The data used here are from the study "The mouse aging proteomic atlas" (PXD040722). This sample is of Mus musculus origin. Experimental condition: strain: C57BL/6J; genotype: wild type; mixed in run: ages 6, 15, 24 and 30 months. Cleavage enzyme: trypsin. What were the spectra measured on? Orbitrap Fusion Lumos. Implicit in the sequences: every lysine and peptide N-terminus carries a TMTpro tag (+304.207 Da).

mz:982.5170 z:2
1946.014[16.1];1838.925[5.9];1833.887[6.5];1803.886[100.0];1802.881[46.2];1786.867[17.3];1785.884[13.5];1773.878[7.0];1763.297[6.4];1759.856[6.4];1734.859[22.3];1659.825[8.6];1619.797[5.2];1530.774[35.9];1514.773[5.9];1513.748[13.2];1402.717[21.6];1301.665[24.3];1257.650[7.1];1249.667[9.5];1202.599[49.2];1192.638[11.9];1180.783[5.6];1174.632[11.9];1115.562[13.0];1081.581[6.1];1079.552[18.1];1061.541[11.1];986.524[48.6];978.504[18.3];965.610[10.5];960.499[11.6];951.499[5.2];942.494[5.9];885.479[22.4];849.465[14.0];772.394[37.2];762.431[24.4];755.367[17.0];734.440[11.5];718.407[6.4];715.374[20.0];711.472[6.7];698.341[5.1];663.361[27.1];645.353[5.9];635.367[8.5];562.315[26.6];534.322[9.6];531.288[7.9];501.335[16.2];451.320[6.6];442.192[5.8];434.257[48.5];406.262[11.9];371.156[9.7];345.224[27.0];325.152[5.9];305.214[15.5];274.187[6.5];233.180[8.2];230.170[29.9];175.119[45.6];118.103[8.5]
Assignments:
y1 +R 175.119
y2 +V 274.187
y3 +A 345.224
y5 +GE 531.288
y7 +PS 715.374
y8 +G 772.394
y9 +L 885.479
y10 +T 986.524
y11 +E 1115.562
y12 +S 1202.599
y13 +V 1301.665
y14 +T 1402.717
y15 +Q 1530.774
b1 +E 434.257
b2 +Q 562.315
b3 +T 663.361
b4 +V 762.431
b5 +S 849.465
b6 +E 978.504
b7 +T 1079.552
b8 +L 1192.638
b9 +G 1249.667
b13 1619.797
y7-NH3 698.341
y8-NH3 755.367
y15-NH3 1513.748
b3-H2O 645.353
b6-H2O 960.499
b7-H2O 1061.541
b8-H2O 1174.632
a1 406.262
a2 534.322
a3 635.367
a4 734.440
PSGE internal 371.156
PSGEA internal 442.192
whole tag 305.214
Candidate: EQTVSETLGPSGEAVR
Certainty: 0.99
Other contenders: none
Calculated mass: 1963.0183 Da
Intensity explained: 65%
Protein: Protein FAM83H (Fam83h, Q148V8)
Protein positions: 705-720
Organism: Mus musculus
Order not shown by the fragments: P10-S11, G12-E13